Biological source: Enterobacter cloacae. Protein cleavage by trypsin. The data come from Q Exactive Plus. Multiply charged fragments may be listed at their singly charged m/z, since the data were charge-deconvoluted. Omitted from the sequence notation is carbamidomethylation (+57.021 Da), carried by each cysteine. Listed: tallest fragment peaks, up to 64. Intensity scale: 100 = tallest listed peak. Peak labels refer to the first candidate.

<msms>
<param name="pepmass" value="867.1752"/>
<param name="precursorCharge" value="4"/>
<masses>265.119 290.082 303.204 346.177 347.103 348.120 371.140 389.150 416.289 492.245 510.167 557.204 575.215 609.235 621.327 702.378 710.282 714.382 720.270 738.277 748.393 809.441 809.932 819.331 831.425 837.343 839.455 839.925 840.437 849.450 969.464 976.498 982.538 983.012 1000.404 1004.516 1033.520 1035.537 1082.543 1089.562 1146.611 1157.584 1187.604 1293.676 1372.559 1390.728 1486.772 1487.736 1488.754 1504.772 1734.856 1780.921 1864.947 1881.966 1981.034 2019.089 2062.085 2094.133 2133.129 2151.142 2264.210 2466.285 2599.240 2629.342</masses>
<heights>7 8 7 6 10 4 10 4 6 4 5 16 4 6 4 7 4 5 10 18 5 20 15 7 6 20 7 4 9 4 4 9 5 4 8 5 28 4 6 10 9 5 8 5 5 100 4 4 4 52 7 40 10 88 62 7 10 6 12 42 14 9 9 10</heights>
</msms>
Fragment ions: y3 (303.204) | y4 (416.289) | y7 (702.378) | y9 (976.498) | y10 (1033.520) | y11 (1146.611) | y12 (1293.676) | y13 (1390.728) | y14 (1504.772) | y16 (1780.921) | y17 (1881.966) | y18 (1981.034) | y19 (2094.133) | y20 (2151.142) | y21 (2264.210) | y23 (2466.285) | y24 (2629.342) | b3 (389.150) | b5 (575.215) | b6 (738.277) | b7 (837.343) | b8 (1000.404) | y14-H2O (1486.772) | y14-NH3 (1487.736) | y17-NH3 (1864.947) | y20-H2O (2133.129) | b3-H2O (371.140) | b5-H2O (557.204) | b6-H2O (720.270) | b7-H2O (819.331) | a6 (710.282) | internal TY (265.119) | internal CE (290.082) | internal CEG (347.103) | internal TYLN (492.245) | internal CEGY (510.167)
Likeliest peptide: EVCEGYVYN[Deamidated]SIGIVTYLNPFIGHHNGDIVGK (confidence 95%)
Theoretical neutral mass: 3464.6711 Da; Precursor error: +0.2 ppm; Explained intensity: 78%; Bonds covered: 20 of 30; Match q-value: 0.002; Precursor neutral mass: 3464.672 Da; Order not shown by the fragments: E1-C3, E4-G5, N9-S10, Y16-L17, N25-D27, V29-K31